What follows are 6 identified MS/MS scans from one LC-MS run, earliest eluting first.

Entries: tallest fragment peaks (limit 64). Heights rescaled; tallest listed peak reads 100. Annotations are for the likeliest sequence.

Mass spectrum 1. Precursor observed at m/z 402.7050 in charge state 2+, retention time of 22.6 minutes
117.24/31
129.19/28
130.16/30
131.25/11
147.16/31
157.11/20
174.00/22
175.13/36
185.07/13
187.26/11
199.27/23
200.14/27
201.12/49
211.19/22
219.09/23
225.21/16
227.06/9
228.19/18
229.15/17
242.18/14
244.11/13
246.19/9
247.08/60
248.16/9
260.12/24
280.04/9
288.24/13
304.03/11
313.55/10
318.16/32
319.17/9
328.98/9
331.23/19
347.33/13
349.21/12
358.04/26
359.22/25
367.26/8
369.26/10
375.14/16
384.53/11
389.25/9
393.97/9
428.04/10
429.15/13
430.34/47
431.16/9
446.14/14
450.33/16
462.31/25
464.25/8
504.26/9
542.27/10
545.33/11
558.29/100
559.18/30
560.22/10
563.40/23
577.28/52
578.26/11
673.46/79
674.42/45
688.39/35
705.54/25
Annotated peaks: {"175.13": "y1 +R", "246.19": "y2 +A", "359.22": "y3 +L", "430.34": "y4 +A", "558.29": "y6 +GA", "673.46": "y7 +D", "247.08": "b2 +MD", "304.03": "b3 +G", "375.14": "b4 +A", "446.14": "b5 +A", "157.11": "y1-H2O", "228.19": "y2-H2O", "219.09": "a2", "393.97": "precursor-H2O²⁺", "431.16": "y4 isotope", "674.42": "y7 isotope"}
Rank 1: MDGAALAR 99%
Elemental formula: C32H57N11O11S
Monoisotopic mass: 803.3960 Da
Precursor error: -0.7 ppm
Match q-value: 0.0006
Residues whose order the peaks leave open: none

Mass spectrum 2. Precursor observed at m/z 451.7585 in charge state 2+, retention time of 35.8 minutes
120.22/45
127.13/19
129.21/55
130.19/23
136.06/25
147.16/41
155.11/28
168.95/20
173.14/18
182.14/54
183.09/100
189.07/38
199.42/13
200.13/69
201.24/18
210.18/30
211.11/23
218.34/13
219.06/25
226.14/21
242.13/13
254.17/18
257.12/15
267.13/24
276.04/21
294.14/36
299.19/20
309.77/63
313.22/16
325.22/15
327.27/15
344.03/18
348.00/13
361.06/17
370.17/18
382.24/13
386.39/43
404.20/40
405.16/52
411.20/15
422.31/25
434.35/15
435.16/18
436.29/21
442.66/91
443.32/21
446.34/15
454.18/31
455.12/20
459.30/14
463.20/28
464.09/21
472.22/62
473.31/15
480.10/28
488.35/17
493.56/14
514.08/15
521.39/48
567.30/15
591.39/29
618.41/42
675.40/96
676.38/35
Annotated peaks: {"147.16": "y1 +K", "294.14": "y2 +F", "422.31": "y3 +Q", "521.39": "y4 +V", "618.41": "y5 +P", "309.77": "y5²⁺", "675.40": "y6 +G", "382.24": "b4", "129.21": "y1-H2O", "210.18": "b2-H2O", "267.13": "b3-H2O", "591.39": "b6-H2O", "200.13": "a2", "257.12": "a3", "442.66": "precursor-H2O²⁺", "120.22": "Imm-F", "676.38": "y6 isotope"}
Rank 1: QVGPVQFK 99%
Elemental formula: C42H67N11O11
Monoisotopic mass: 901.5022 Da
Precursor error: +0.3 ppm
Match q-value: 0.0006
Residues whose order the peaks leave open: Q1-V2

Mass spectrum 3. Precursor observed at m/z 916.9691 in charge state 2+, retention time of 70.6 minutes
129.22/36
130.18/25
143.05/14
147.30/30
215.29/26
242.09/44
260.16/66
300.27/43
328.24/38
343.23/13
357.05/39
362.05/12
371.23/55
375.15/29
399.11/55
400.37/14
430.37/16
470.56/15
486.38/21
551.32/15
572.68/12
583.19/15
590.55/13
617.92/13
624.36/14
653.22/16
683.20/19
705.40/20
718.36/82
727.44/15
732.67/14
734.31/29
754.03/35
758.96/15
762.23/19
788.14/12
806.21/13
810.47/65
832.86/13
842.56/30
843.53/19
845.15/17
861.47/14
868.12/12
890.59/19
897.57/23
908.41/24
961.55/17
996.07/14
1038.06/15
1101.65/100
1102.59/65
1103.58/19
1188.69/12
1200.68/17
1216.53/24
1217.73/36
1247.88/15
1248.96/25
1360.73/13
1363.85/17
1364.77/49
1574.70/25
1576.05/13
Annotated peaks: {"147.30": "y1 +K", "260.16": "y2 +L", "375.15": "y3 +D", "1101.65": "y10", "551.32": "y10²⁺", "1216.53": "y11 +D", "1363.85": "y12 +F", "215.29": "b2 +VD", "328.24": "b3 +I", "399.11": "b4 +A", "129.22": "y1-H2O", "242.09": "y2-H2O", "300.27": "a3", "371.23": "a4", "1102.59": "y10 isotope"}
Rank 1: VDIAAFDPDKDGTIDLK 99%
Elemental formula: C81H129N19O29
Monoisotopic mass: 1831.9204 Da
Precursor error: +1.8 ppm
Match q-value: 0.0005
Residues whose order the peaks leave open: V1-D2, P8-I14

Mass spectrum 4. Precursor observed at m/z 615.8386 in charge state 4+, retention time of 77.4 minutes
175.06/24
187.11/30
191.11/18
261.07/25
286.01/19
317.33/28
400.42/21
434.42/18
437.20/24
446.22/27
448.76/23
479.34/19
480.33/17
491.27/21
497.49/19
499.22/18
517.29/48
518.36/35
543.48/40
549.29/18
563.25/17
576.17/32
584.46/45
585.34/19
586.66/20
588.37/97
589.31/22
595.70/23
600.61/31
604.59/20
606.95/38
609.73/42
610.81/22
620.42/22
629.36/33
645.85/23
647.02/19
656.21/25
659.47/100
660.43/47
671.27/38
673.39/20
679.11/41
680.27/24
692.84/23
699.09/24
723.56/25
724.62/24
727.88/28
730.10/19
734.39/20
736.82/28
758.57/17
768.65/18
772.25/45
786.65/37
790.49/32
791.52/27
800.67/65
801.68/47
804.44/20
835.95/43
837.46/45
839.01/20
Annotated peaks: {"317.33": "y3 +GIK", "446.22": "y4 +E", "517.29": "y5 +A", "588.37": "y6 +A", "659.47": "y7 +A", "790.49": "y8 +M", "497.49": "b9²⁺", "629.36": "b11²⁺ +YT", "736.82": "b13²⁺ +TL", "772.25": "b14²⁺ +A", "800.67": "b15²⁺ +G", "835.95": "b16²⁺ +A", "589.31": "y6 isotope", "660.43": "y7 isotope"}
Rank 1: AALLHKVPYYTTLAGAMAAAEGIK 99%
Elemental formula: C113H182N28O31S
Monoisotopic mass: 2459.3247 Da
Precursor error: +0.3 ppm
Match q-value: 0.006
Residues whose order the peaks leave open: A1-Y9, Y10-T11, T12-L13, G22-K24

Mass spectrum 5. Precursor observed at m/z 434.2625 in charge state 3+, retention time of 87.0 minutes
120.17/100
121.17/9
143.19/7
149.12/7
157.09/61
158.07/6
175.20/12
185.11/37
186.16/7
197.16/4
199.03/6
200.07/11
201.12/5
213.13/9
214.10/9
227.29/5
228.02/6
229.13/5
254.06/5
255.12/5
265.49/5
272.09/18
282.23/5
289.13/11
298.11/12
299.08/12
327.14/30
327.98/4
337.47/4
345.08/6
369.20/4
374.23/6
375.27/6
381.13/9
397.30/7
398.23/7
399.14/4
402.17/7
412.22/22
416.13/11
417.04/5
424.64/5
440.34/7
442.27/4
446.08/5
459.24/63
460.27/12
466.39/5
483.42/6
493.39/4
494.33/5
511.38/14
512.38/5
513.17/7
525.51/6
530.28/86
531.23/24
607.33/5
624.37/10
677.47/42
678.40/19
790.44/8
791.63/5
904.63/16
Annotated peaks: {"175.20": "y1 +R", "289.13": "y2 +N", "402.17": "y3 +I", "459.24": "y4 +G", "530.28": "y5 +A", "677.47": "y6 +F", "790.44": "y7 +I", "904.63": "y8 +N", "185.11": "b2 +AI", "298.11": "b3 +L", "397.30": "b4 +V", "511.38": "b5 +N", "624.37": "b6 +I", "272.09": "y2-NH3", "442.27": "y4-NH3", "157.09": "a2 or y1-H2O", "120.17": "Imm-F", "460.27": "y4 isotope", "512.38": "b5 isotope", "531.23": "y5 isotope", "678.40": "y6 isotope"}
Rank 1: AILVNIFAGINR 99%
Elemental formula: C60H101N17O15
Monoisotopic mass: 1299.7663 Da
Precursor error: -0.5 ppm
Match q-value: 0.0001
Residues whose order the peaks leave open: A1-I2

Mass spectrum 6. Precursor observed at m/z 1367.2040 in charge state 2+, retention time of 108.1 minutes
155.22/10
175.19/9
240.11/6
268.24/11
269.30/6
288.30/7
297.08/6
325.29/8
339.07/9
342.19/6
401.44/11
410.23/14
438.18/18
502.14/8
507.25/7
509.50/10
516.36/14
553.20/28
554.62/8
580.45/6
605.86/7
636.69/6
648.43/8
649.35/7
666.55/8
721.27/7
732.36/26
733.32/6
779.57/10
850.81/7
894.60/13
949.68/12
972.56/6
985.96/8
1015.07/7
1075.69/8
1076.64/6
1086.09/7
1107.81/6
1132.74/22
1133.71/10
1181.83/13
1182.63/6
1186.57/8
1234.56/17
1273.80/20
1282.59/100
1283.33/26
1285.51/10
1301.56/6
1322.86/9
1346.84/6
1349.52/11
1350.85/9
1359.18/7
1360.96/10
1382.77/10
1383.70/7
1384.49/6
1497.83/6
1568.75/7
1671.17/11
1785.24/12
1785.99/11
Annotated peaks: {"175.19": "y1 +R", "288.30": "y2 +I", "401.44": "y3 +L", "516.36": "y4 +D", "732.36": "y6 +SE", "1075.69": "y9 +PFV", "1132.74": "y10 +G", "1382.77": "y12 +SY", "1497.83": "y13 +D", "1568.75": "y14 +A", "1282.59": "y24²⁺", "268.24": "b3 +AVP", "325.29": "b4 +G", "438.18": "b5 +L", "949.68": "b10", "1322.86": "y25-H2O²⁺", "240.11": "a3", "297.08": "a4", "410.23": "a5", "580.45": "a7", "733.32": "y6 isotope", "1076.64": "y9 isotope", "1133.71": "y10 isotope", "1383.70": "y12 isotope"}
Rank 1: AVPGLGIDLIDTADSYGPFVSEDLIR 99%
Elemental formula: C123H193N29O41
Monoisotopic mass: 2732.3909 Da
Precursor error: +0.9 ppm
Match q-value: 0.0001
Residues whose order the peaks leave open: A1-V2, G6-I10, D11-T12, S15-Y16, P18-V20, S21-E22

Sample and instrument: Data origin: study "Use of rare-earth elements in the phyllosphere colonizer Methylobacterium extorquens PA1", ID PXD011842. The sample was taken from Methylorubrum extorquens PA1. Sample conditions: strain: PA1; material: bacterial cells; setting: in planta (Arabidopsis thaliana phyllosphere). Digestion enzyme: trypsin. The peptide ions were fragmented by HCD; the mass spectrometer was Orbitrap Fusion. Fragments were measured at unit resolution, so match them within 0.5 m/z.